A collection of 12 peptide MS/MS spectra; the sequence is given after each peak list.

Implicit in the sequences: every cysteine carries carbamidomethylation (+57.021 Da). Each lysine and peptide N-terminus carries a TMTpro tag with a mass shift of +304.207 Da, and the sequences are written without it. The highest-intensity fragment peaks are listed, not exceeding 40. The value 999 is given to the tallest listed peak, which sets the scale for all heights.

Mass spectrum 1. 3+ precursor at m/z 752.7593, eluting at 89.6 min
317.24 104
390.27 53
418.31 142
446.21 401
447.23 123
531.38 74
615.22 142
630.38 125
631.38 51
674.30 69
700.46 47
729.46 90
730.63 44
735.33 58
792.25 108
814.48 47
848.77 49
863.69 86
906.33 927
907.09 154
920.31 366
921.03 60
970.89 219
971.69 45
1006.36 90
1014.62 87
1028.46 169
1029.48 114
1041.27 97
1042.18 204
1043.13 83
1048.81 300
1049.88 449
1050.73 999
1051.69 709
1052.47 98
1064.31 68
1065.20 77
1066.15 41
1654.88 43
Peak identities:
y3	317.24
y4	446.21
y6	674.30
y9	1028.46
y12++	700.46
y16++	863.69
y17++	920.31
b1	418.31
b2	531.38
b3	630.38
b4	729.46
b9++	615.22
b12++	792.25
b13++	848.77
b14++	906.33
b15++	970.89
b16++	1006.36
b17++	1041.27
a1	390.27
y4 13C	447.23
b3 13C	631.38
b4 13C	730.63
y9 13C	1029.48
Candidates, best first:
1. ILVVGATNRPQEIDEAAR (confident, 99%)
Protein's organism: Homo sapiens; Order not shown by the fragments: G5-A6, T7-R9, P10-E12

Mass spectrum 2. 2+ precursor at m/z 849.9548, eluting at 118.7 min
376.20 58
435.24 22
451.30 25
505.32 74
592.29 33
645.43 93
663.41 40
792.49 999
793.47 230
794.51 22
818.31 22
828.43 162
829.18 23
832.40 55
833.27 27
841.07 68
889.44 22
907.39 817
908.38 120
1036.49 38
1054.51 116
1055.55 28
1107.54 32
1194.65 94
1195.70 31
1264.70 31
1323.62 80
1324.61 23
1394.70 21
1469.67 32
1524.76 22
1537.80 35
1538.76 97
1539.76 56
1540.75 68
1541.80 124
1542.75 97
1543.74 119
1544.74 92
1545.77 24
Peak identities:
y3	435.24
y5	645.43
y6	792.49
y9	1107.54
y10	1194.65
y11	1323.62
b1	376.20
b2	505.32
b3	592.29
b4	663.41
b7	1054.51
b9	1264.70
b11	1524.76
b6 or y7	907.39
parent-H2O++	841.07
y6 13C	793.47
b7 13C	1055.55
y10 13C	1195.70
y11 13C	1324.61
Candidates, best first:
1. AESAEDFPILFR (confident, 99%)
Protein's organism: Homo sapiens; Order not shown by the fragments: E5-D6, P8-I9, L10-F11

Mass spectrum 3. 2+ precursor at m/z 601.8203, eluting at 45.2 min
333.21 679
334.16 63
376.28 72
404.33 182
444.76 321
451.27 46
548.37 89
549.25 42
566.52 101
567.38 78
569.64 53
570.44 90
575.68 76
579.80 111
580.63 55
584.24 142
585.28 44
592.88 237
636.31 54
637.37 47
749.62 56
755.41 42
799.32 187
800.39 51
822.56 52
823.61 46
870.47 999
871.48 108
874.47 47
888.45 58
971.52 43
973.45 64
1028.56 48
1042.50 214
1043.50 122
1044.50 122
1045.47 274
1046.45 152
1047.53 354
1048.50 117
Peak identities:
y3	333.21
y7	799.32
b1	404.33
b2	567.38
b4	755.41
b5	870.47
b6	971.52
b7	1028.56
a1	376.28
parent-H2O++	592.88
y7 13C	800.39
b5 13C	871.48
Candidates, best first:
1. VYSTDTGR (confident, 99%)
Protein's organism: Homo sapiens; Order not shown by the fragments: S3-T4

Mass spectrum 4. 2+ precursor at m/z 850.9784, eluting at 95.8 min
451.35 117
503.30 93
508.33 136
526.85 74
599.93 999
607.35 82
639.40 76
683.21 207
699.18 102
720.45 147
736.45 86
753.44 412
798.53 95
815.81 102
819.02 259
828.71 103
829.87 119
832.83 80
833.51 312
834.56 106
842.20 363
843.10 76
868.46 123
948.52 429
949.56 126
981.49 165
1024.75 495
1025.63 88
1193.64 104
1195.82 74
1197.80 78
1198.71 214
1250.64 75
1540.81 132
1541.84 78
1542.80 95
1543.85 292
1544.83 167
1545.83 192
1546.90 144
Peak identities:
y1	451.35
y2	508.33
y3	639.40
y4	753.44
y5	868.46
y6	981.49
b3	607.35
b4	720.45
b5	833.51
b6	948.52
b8	1193.64
b9	1250.64
y4-NH3	736.45
parent-H2O++	842.20
b5 13C	834.56
b6 13C	949.56
Candidates, best first:
1. STNILDNMGK (confident, 99%)
Protein's organism: Homo sapiens; Order not shown by the fragments: S1-N3

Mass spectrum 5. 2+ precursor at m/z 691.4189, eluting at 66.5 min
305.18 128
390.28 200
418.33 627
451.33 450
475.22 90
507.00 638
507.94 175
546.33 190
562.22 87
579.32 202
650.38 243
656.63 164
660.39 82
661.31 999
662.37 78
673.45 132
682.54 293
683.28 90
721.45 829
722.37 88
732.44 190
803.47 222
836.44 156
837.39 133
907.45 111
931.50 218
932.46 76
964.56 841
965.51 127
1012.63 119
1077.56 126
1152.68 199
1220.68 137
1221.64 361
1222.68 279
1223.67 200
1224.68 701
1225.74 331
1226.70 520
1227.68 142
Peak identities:
y1	451.33
y2	579.32
y3	650.38
y4	721.45
y5	836.44
y6	907.45
y7	964.56
b1	418.33
b2	475.22
b3	546.33
b4	661.31
b5	732.44
b6	803.47
b7	931.50
a1	390.28
parent-H2O++	682.54
b4 13C	662.37
y4 13C	722.37
b7 13C	932.46
y7 13C	965.51
Candidates, best first:
1. IGADAAQK (confident, 99%)
Protein's organism: Homo sapiens; Order not shown by the fragments: none

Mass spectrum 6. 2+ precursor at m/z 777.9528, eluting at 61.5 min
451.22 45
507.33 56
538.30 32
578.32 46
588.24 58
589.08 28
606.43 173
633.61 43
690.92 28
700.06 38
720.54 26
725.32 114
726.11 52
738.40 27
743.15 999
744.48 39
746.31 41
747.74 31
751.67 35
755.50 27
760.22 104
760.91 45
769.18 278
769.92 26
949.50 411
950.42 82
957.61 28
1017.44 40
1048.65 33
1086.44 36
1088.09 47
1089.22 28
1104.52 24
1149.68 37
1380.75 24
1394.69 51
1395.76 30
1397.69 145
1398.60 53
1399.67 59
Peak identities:
y1	451.22
y2	538.30
y4	738.40
y6	949.50
y7	1048.65
y8	1149.68
b2	507.33
b3	606.43
b7	1017.44
b8	1104.52
y4-H2O	720.54
a3	578.32
parent-H2O++	769.18
y6 13C	950.42
Candidates, best first:
1. TTVPNAESK (confident, 99%)
Protein's organism: Homo sapiens; Order not shown by the fragments: P4-N5, A6-E7

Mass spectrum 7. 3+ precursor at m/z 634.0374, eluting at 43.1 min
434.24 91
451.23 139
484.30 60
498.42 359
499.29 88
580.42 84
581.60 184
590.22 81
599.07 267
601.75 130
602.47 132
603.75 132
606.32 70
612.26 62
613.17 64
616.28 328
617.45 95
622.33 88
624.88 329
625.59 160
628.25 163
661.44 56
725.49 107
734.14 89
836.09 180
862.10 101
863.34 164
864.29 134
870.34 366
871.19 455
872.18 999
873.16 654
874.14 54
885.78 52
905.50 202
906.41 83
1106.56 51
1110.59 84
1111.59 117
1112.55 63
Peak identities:
y1	451.23
y2	580.42
y5	905.50
y7++	734.14
b3++	498.42
b5++	603.75
b7++	725.49
parent-H2O+++	628.25
y5 13C	906.41
Candidates, best first:
1. EKEPNNEK (probable, 90%)
Protein's organism: Homo sapiens; Order not shown by the fragments: K2-E3, P4-N5

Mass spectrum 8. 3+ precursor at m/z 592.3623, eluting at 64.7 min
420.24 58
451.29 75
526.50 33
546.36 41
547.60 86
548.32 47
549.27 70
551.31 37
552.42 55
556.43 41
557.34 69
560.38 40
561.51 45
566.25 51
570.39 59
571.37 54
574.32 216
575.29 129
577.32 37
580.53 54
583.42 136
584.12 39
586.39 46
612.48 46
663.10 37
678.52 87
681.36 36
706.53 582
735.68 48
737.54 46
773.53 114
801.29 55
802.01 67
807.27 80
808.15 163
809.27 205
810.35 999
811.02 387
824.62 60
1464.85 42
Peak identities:
y1	451.29
y2	552.42
y3	681.36
y4	810.35
y6++	678.52
b1	420.24
b4++	547.60
b5++	612.48
b6++	663.10
a2	824.62
Candidates, best first:
1. DKLEETK (confident, 98%)
Protein's organism: Homo sapiens; Order not shown by the fragments: K2-L3

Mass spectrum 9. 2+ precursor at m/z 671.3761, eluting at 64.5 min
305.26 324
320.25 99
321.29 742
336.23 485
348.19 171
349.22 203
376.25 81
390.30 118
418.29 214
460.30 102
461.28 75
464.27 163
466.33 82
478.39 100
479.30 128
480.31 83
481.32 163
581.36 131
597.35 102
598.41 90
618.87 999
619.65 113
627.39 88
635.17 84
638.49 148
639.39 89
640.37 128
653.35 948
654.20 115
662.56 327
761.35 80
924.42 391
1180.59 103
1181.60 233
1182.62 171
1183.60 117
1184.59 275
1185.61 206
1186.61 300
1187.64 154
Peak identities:
y8	761.35
y9	924.42
b1	418.29
b2	581.36
a1 or y4	390.30
parent-H2O++	662.56
Candidates, best first:
1. IYVSANSGAR (probable, 90%)
Protein's organism: Homo sapiens; Order not shown by the fragments: V3-R10

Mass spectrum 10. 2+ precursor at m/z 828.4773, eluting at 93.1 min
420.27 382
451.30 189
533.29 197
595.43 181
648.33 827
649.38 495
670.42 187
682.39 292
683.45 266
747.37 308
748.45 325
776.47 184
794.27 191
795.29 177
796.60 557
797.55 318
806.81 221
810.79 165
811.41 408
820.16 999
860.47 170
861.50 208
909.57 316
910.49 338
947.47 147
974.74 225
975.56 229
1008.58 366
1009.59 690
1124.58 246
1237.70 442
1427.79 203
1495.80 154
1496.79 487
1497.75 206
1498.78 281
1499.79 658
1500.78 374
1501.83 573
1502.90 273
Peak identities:
y1	451.30
y3	595.43
y4	682.39
y5	796.60
y6	909.57
y7	1008.58
b1	420.27
b2	533.29
b3	648.33
b4	747.37
b5	860.47
y5 13C	797.55
Candidates, best first:
1. DIDVLNSSGK (confident, 99%)
Protein's organism: Homo sapiens; Order not shown by the fragments: S8-G9

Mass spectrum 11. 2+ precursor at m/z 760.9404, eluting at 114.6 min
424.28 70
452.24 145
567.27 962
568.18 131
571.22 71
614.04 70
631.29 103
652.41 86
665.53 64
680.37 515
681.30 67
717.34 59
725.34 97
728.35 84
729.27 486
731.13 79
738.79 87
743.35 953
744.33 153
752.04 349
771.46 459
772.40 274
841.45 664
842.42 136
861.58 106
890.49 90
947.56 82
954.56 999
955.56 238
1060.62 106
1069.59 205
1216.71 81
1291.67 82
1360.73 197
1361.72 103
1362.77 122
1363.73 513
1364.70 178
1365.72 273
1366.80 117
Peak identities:
y6	631.29
y8	841.45
y9	954.56
y10	1069.59
b1	452.24
b2	567.27
b3	680.37
b5	890.49
b6	947.56
b7	1060.62
a1	424.28
a3	652.41
parent-H2O++	752.04
b2 13C	568.18
b3 13C	681.30
y8 13C	842.42
y9 13C	955.56
Candidates, best first:
1. FDIPLGLQGTR (confident, 99%)
Protein's organism: Homo sapiens; Order not shown by the fragments: P4-L5, Q8-R11

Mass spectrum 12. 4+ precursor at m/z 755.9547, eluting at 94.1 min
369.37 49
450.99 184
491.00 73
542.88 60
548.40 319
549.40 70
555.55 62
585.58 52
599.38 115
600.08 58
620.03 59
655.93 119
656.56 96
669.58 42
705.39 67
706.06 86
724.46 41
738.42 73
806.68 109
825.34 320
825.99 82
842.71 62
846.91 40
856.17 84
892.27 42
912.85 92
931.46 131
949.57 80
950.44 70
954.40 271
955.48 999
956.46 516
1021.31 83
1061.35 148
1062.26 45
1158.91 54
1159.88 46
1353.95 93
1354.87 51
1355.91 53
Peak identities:
y2	548.40
y3++	491.00
y4++	555.55
y5++	620.03
y8++	806.68
y9++	856.17
y10++	912.85
y13++	1061.35
b1++	369.37
b2++	450.99
b4++	542.88
b5++	599.38
b6++	655.93
b7++	705.39
b9++	842.71
b10++	892.27
b12++	1021.31
b13+++	825.34
y9-H2O++	846.91
y2 13C	549.40
Candidates, best first:
1. KYPSIIVNCVEEKPK (confident, 99%)
Protein's organism: Homo sapiens; Order not shown by the fragments: P3-S4, N8-C9, P14-K15

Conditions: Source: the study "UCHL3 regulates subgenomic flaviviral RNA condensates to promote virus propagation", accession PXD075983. This sample is of Homo sapiens origin. Experimental condition: strain: HEK293; material: streptavidin pulldown of cell lysate; extract: biotinylated proteins (BASU proximity labelling, streptavidin enrichment); mixed conditions: ZIKV sfRNA-BoxB or control RNA motif, Zika virus or mock infection. The protease used was trypsin. Recorded with CID fragmentation (instrument: Q Exactive HF). Fragment tolerance: 0.5 m/z.